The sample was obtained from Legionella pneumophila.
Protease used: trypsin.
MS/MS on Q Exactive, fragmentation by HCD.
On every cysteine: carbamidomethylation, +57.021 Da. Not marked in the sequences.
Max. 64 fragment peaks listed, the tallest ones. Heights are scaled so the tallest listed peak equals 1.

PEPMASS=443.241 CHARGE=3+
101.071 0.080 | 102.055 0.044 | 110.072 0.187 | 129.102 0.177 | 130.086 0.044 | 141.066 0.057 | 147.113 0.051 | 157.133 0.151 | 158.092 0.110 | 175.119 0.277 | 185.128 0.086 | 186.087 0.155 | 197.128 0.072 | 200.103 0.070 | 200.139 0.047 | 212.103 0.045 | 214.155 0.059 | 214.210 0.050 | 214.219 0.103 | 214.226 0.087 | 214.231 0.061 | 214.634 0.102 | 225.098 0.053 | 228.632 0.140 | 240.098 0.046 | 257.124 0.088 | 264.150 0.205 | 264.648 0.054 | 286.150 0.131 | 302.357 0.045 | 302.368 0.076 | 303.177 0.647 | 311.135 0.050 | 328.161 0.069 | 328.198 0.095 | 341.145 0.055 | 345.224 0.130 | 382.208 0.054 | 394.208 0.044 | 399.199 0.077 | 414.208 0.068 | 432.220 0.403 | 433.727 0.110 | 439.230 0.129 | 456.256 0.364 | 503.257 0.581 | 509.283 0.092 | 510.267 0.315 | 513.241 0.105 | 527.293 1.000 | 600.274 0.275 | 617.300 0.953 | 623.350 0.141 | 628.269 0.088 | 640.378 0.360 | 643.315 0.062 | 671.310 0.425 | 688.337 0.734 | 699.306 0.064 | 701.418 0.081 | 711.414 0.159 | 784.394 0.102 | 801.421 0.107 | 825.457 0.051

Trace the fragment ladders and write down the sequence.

A neutral mass of 1326.701 Da follows from the precursor at m/z 443.241 with charge 3+.

y-ion series, C-terminus onward, starting at 19.018 (water plus a proton):
y1 175.119: +156.101 = R
y2 303.177: +128.058 = Q
y3 432.220: +129.043 = E
y4 503.257: +71.037 = A
y5 617.300: +114.043 = N
y6 688.337: +71.037 = A
y7 801.421: +113.084 = L/I
Remaining mass between the last y ion and MH+: 526.29 = residues left unassigned

The b ions, taken from the N-terminus, build up from a proton (1.007):
b2 200.139: +199.132 = maybe A + K; order not shown
b3 328.198: +128.059 = Q
b4 456.256: +128.058 = Q
b5 527.293: +71.037 = A
b6 640.378: +113.085 = L/I
b7 711.414: +71.036 = A
b8 825.457: +114.043 = N

From these steps alone: [199.132]QQALANAEQR. Any L could be I.

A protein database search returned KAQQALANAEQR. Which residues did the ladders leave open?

KA weighs 199.132, for the gap of 199.132.
Calculated mass 1326.700 Da; observed 1326.701 Da.

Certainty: almost certain
Peak labels:
- 101.071: imm. Q
- 102.055: imm. E
- 157.133: int. AL-CO
- 158.092: y(1)-NH3
- 175.119: y(1)
- 185.128: int. AL
- 186.087: int. AN
- 200.103: int. AQ
- 200.139: b(2)
- 228.632: b(4)++
- 257.124: int. QQ
- 264.150: b(5)++
- 286.150: y(2)-NH3
- 303.177: y(2)
- 328.161: int. AQQ
- 328.198: b(3)
- 399.199: int. AQQA
- 414.208: y(3)-H2O
- 432.220: y(3)
- 439.230: b(4)-NH3
- 456.256: b(4)
- 503.257: y(4)
- 509.283: b(5)-H2O
- 510.267: b(5)-NH3
- 527.293: b(5)
- 600.274: y(5)-NH3
- 617.300: y(5)
- 623.350: b(6)-NH3
- 640.378: b(6)
- 671.310: y(6)-NH3
- 688.337: y(6)
- 711.414: b(7)
- 784.394: y(7)-NH3
- 801.421: y(7)
- 825.457: b(8)